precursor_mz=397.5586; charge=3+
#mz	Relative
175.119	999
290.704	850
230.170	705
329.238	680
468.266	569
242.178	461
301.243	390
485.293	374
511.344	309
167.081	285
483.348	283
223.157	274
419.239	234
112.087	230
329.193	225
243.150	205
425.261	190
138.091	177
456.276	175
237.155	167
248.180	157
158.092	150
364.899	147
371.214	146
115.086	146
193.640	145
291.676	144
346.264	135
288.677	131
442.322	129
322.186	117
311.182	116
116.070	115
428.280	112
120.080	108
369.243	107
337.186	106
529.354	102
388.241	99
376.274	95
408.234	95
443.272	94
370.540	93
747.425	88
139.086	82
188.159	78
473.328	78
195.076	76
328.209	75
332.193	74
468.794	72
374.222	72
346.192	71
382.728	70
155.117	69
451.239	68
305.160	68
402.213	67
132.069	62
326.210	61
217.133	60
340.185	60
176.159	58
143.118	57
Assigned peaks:
175.119	y1+
388.241	y3+
485.293	y4+
243.150	y4++
291.676	y5++
329.238	b1+
442.322	b2+
158.092	y1-NH3+
371.214	y3-NH3+
468.266	y4-NH3+
382.728	y7-H3PO4++
511.344	b3-H3PO4+
301.243	a1+
364.899	precursor-H3PO4+++
311.182	PGR internal
408.234	PPGR internal
112.087	R-NH3 immonium
230.170	tag ion
Peptide: [TMT6plex]-VLS[Phospho]PPGRR
Assignment confidence: confident, 99%
Modifications: a TMT 6/10/11-plex tag on the N-terminus and phosphorylation on S3 | Formula: C46[13C]4H89N15[15N]O15P | Monoisotopic mass: 1189.6535 Da | Precursor error: +0.4 ppm | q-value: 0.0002 | Protein match: Thioredoxin reductase 3 (TXNRD3, Q86VQ6) | Species: Homo sapiens | Residues the ladder does not order: G6-R7

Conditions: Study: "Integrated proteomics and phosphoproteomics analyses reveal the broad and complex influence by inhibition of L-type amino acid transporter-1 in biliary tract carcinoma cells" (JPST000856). Sample: Homo sapiens. Experimental condition: strain: KKU-100; material: biliary tract cancer cells; extract: IMAC phosphopeptide enrichment. The digest was prepared with trypsin. Data were collected on Q Exactive.